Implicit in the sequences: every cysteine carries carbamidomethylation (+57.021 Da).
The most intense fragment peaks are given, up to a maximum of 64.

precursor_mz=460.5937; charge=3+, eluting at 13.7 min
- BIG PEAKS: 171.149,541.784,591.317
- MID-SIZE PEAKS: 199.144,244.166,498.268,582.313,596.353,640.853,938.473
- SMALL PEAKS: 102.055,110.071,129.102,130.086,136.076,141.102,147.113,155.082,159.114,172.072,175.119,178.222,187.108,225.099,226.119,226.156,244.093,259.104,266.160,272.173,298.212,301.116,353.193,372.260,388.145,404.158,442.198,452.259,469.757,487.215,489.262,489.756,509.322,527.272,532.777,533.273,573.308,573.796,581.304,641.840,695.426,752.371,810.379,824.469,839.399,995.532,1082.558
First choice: VVVSGNEVSHKPK
Conf.: 99%
Alternative assignments: nothing close
Modifications: none
Precursor mass error: +1.7 ppm
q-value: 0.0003
Specificity: one end was not made by the enzyme
Peaks accounted for:
E immonium	102.055
H immonium	110.071
y1-H2O	129.102
y1-NH3	130.086
y1	147.113
internal VS-CO	159.114
a2	171.149
internal GN	172.072
internal VS	187.108
b2	199.144
internal SH	225.099
y2-H2O	226.156
internal NE	244.093
y2	244.166
internal SGN	259.104
internal HK	266.160
b3	298.212
internal GNE	301.116
internal SHK	353.193
y3	372.260
internal SGNE	388.145
internal VSHK	452.259
y8(2+)	469.757
y9-H2O(2+)	489.262
y9-NH3(2+)	489.756
y9(2+)	498.268
y4	509.322
y10-H2O(2+)	532.777
y10-NH3(2+)	533.273
y10(2+)	541.784
y11-H2O(2+)	582.313
y11(2+)	591.317
y5	596.353
y12(2+)	640.853
y6	695.426
y7	824.469
y9	995.532
y10	1082.558

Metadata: Experimental condition: run type: standard; material: synthetic tryptic peptide pool. The instrument in this experiment was Orbitrap Fusion ETD; ions were fragmented by HCD. No biological sample was used; the peptides were synthesised.